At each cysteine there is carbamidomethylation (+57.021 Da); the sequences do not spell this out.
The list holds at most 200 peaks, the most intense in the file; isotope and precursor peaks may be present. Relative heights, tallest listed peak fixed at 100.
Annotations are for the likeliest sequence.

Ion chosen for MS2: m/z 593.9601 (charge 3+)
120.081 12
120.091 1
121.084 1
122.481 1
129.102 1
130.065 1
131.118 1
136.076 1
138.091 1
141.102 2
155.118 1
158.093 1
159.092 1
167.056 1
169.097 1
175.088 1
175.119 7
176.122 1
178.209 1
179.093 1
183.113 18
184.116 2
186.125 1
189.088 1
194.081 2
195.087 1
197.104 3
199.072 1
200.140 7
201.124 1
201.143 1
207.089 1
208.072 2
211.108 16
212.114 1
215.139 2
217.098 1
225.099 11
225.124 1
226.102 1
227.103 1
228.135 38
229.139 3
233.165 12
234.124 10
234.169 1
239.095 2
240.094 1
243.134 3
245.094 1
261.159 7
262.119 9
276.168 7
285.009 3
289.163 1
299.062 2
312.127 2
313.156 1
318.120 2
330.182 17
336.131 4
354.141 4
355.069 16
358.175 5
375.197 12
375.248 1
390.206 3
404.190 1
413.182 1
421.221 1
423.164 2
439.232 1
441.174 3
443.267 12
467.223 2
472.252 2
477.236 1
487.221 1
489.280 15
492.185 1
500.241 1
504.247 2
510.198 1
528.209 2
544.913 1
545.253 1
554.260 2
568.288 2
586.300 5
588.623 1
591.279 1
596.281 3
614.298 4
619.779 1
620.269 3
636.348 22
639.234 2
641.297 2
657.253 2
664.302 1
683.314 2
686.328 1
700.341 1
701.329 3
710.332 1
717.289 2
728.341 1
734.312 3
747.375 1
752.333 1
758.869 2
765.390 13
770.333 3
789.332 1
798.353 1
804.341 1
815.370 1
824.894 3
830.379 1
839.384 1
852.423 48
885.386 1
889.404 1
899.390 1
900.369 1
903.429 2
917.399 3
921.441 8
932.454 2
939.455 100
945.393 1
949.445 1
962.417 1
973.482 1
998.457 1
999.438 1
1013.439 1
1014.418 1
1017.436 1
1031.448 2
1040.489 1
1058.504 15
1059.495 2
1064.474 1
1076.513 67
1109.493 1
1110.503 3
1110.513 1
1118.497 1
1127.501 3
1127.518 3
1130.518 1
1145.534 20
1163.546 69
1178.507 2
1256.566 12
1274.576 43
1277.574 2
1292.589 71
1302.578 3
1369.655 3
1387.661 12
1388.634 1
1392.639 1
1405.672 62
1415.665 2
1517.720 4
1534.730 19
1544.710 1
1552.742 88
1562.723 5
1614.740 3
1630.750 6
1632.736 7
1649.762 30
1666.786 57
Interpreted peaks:
120.081 imm F
121.084 imm F iso1
158.093 y1-17
175.119 y1
176.122 y1 iso1
183.113 internal VT-18
184.116 internal VT-18 iso1
197.104 internal SH-28
200.140 a2
201.124 internal VT
201.143 a2 iso1
207.089 internal SH-18
211.108 b2-17
212.114 b2-17 iso1
215.139 internal LE-28
225.099 internal SH
225.124 internal LE-18
226.102 internal SH iso1
228.135 b2
229.139 b2 iso1
233.165 internal FL-28
234.124 internal NF-28
234.169 internal FL-28 iso1
243.134 internal LE
261.159 internal FL
262.119 internal NF
276.168 y2
336.131 internal ESH-18
354.141 internal ESH
358.175 b3-17
390.206 internal FLE
441.174 internal ESHS
467.223 internal LESH
472.252 y4-17
477.236 internal FLES
489.280 y4
504.247 internal NFLE
636.348 y5
747.375 y6-18
765.390 y6
824.894 y14-18^2+
852.423 y7
921.441 y8-18
939.455 y8
998.457 b9-17
1058.504 y9-18
1076.513 y9
1127.501 b10-17
1145.534 y10-18
1163.546 y10
1274.576 b11-17
1292.589 y11
1387.661 y12-18
1405.672 y12
1534.730 y13-18
1552.742 y13
1649.762 y14-17
1666.786 y14
Peptide: LNFLESHSSEFNVTR
Assignment confidence: very strong, 99%
Alternative assignments: none close
Modified residues: none
Chemical formula: C78H118N22O26
Explained intensity: 81%
Backbone bonds with an ion: 13 of 14
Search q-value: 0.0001
Neutral mass: 1778.858 Da

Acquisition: The study's record names Spodoptera frugiperda and Trichoplusia ni. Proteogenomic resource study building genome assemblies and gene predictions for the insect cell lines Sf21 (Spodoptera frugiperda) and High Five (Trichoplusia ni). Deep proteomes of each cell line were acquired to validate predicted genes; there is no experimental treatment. Sample details: strain: High Five; material: cells; extract: tryptic peptides, high pH reversed-phase prefractionated; method: MaxQuant Andromeda peak list, HCD FTMS. Proteolysis was carried out with trypsin. Multiply charged fragments may be listed at their singly charged m/z, since the data were charge-deconvoluted.